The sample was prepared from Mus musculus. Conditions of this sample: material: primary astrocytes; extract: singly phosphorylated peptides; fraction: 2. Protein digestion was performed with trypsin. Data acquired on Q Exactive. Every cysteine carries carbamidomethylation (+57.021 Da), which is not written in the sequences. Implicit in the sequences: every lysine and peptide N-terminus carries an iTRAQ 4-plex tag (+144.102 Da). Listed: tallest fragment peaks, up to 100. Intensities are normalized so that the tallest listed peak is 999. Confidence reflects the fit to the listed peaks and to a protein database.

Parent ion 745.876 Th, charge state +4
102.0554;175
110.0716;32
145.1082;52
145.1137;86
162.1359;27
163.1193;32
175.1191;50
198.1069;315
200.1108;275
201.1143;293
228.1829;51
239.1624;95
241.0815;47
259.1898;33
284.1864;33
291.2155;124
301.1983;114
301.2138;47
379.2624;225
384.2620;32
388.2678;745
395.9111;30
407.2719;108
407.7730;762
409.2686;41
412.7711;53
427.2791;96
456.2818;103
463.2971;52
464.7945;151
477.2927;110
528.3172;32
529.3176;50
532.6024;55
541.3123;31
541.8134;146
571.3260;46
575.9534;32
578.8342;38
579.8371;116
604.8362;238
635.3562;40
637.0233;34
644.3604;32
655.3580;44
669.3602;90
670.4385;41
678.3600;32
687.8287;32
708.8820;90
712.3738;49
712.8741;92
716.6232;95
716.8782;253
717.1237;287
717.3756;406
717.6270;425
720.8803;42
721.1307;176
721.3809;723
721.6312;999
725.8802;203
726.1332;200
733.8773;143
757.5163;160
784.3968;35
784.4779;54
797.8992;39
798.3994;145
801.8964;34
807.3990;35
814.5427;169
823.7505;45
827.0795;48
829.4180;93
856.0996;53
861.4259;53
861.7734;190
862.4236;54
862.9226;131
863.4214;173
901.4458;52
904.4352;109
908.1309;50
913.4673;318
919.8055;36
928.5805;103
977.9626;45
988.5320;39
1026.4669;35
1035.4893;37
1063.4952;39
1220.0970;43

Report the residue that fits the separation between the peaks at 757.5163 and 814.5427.
Taking the difference yields 57.0264, in agreement with glycine (G), residue mass 57.0215.

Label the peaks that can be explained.
y1 (291.2155); y2 (388.2678); y4 (757.5163); y4++ (379.2624); y5 (814.5427); y5++ (407.7730); y6 (928.5805); y6++ (464.7945); y7++ (529.3176); y8++ (579.8371); y9++ (644.3604); y10++ (708.8820); b1 (301.2138); b4++ (384.2620); b5++ (412.7711); b6++ (477.2927); b7++ (541.8134); y6-NH3++ (456.2818); y8-NH3++ (571.3260); y9-H2O++ (635.3562); y12-NH3++ (829.4180); b9-H3PO4++ (604.8362); b10-H3PO4++ (669.3602); b11-H3PO4++ (733.8773); b12-H3PO4++ (798.3994); b13-H3PO4++ (862.9226); b15-H3PO4++ (977.9626); b17-H3PO4++ (1063.4952); parent-H3PO4++++ (721.3809); internal PKG (427.2791); immonium E (102.0554); cleaved tag (145.1082); parent-H3PO4++++ M+1 (721.6312); b13-H3PO4++ M+1 (863.4214)

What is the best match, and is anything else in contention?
{"RPPKGEEGS(+79.97)EEEETENGPKPK": "firm"}

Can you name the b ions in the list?
b1, b4, b5, b6 and b7.

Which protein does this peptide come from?
RNA polymerase-associated protein CTR9 homolog (Ctr9, Q62018), residues 962 to 982.

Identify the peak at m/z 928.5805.
At m/z 928.5805 the ion is y6, which denotes the last 6 residues (NGPKPK), charge 1+.